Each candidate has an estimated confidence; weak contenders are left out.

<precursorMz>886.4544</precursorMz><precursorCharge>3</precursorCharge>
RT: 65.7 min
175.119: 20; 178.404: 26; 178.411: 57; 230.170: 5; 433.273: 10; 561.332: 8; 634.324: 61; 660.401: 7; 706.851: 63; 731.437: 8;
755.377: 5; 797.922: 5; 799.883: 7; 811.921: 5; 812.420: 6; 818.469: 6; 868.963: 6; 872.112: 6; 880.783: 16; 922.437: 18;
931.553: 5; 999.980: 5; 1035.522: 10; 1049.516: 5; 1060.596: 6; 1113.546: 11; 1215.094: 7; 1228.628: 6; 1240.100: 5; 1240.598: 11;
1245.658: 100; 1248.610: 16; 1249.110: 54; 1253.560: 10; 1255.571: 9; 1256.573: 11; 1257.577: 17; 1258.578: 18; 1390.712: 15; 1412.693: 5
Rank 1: (+304.21)-QQVASLETNDPILGFQATNER with a sodium ion in place of a proton (+21.982 Da) (unlocalised)
How sure: fairly confident
Protein: NudC domain-containing protein 1 (NUDCD1, Q96RS6); Protein's organism: Homo sapiens
What each peak is: y1 (175.119), b1 (433.273), b2 (561.332), b3 (660.401), b4 (731.437), b5 (818.469), prec-NH3+++ (880.783), y8 (922.437), b6 (931.553), y9 (1035.522), y11-NH3 (1228.628), y11 (1245.658), b10 (1412.693)

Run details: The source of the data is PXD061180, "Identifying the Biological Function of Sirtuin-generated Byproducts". The sample was obtained from Homo sapiens. The study asks whether O-acetyl-ADP-ribose, a byproduct of sirtuin deacetylation, and related metabolites bind proteins. HCT116 cell lysates were treated with water or each metabolite, heated over a temperature gradient, and the soluble proteome was quantified in one TMTpro multiplex using a proteome integral solubility (PISA) assay. The runs are basic reversed-phase fractions of that single multiplex. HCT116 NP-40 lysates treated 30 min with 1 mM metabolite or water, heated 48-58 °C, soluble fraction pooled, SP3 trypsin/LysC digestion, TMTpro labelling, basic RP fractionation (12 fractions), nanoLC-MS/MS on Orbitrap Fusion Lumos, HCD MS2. Experimental condition: strain: HCT116; material: cell lysate; extract: soluble fraction after 48-58 °C heat gradient; multiplexed treatments: water control, O-acetyl-ADP-ribose, ADP-ribose, nicotinamide, NAD, AMP (1 mM each). Digestion protease: trypsin. Note that the data were acquired on Orbitrap Fusion Lumos with HCD fragmentation.